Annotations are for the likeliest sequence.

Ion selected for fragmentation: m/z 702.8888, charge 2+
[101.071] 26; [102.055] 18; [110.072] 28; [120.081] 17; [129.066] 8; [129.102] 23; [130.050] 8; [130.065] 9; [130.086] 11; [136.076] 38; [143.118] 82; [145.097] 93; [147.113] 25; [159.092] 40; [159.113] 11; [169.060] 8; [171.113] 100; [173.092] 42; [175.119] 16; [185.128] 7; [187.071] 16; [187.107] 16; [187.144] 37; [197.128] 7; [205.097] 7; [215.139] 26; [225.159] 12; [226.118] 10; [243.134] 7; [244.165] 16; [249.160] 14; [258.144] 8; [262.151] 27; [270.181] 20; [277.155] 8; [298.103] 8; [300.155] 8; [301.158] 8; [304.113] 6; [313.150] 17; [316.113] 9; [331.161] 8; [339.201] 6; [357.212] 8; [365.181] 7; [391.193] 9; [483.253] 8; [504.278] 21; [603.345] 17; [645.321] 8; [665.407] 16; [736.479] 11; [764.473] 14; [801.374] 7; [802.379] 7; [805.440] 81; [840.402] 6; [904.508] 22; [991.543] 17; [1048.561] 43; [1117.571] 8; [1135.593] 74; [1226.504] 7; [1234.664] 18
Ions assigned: y(1) at 175.119; y(2) at 262.151; y(3) at 391.193; y(4) at 504.278; y(5) at 603.345; y(7) at 805.440; y(8) at 904.508; y(9) at 991.543; y(10) at 1048.561; y(11) at 1135.593; y(12) at 1234.664; b(2) at 171.113; b(3) at 270.181; b(4) at 357.212; b(4)-18 at 339.201; b(6)-18 at 483.253; a(2) at 143.118; VS-28 internal at 159.113; VS internal at 187.107; LE-28 internal at 215.139; LE internal at 243.134; VSGS internal at 331.161; imm. E at 102.055
Proposed peptide: AVVSGSVTTVLESR (99%)
Mods: none
Calculated monoisotopic mass: 1403.7620 Da
Taxon: Dicentrarchus labrax
Measured neutral mass: 1403.763 Da

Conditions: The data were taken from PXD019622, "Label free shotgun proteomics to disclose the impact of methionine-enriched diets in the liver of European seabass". Sample source (organism): Dicentrarchus labrax. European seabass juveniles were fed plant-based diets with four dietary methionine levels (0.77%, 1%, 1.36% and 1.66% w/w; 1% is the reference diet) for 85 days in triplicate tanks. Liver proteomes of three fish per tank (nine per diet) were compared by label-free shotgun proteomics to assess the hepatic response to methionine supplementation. Conditions of this sample: material: liver; time: 85 days of feeding. Proteolysis: trypsin. Mass spectrometer used: Q Exactive.